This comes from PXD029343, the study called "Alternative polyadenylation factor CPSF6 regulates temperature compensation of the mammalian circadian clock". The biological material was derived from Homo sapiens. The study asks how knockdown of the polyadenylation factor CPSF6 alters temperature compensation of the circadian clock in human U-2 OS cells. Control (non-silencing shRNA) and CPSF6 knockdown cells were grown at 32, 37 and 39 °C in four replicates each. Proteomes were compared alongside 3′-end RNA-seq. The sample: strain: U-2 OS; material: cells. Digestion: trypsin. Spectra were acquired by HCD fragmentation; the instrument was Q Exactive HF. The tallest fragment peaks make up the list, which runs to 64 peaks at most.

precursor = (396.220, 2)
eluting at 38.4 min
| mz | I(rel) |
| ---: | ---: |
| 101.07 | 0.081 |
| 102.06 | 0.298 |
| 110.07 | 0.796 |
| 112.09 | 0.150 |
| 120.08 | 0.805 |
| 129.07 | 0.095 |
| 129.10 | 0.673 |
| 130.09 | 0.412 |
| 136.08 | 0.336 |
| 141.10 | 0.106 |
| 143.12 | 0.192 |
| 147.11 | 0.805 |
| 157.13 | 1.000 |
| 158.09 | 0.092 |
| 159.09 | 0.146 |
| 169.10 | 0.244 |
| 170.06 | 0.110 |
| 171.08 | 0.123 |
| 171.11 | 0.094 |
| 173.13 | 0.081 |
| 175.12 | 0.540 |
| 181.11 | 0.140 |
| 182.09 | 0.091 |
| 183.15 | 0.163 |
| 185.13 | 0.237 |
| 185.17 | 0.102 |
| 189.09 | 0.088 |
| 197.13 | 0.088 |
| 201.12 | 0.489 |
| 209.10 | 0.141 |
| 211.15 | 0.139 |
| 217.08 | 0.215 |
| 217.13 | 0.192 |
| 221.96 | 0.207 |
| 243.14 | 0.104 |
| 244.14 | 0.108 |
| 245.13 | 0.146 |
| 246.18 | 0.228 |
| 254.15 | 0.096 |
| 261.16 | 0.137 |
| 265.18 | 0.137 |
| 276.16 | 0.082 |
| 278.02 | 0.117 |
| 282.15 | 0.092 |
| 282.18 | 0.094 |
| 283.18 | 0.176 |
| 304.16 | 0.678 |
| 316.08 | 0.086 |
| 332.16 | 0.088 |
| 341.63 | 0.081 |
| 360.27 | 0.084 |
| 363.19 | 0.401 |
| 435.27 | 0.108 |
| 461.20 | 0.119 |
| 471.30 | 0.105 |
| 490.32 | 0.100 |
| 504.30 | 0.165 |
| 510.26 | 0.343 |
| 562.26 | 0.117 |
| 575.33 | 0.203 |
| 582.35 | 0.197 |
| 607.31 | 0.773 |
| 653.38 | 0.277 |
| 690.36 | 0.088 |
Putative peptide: ALPFSEK
Probability correct: 95%
Modifications: none; Chemical formula: C37H58N8O11; Calculated mass: 790.4225 Da; Explained intensity: 45%; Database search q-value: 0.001; From protein: Mitotic deacetylase-associated SANT domain protein (MIDEAS, Q6PJG2); Protein positions: 1015-1021; Protein's organism: Homo sapiens; Neutral mass: 790.425 Da; Order not shown by the fragments: A1-L2
What each peak is: 102.06 (E immonium), 120.08 (F immonium), 129.10 (y1-18), 130.09 (y1-17), 147.11 (y1), 157.13 (a2), 185.13 (b2), 276.16 (y2), 282.18 (b3), 304.16 (y5^2), 332.16 (internal PFS), 363.19 (y3), 461.20 (internal PFSE), 510.26 (y4), 607.31 (y5)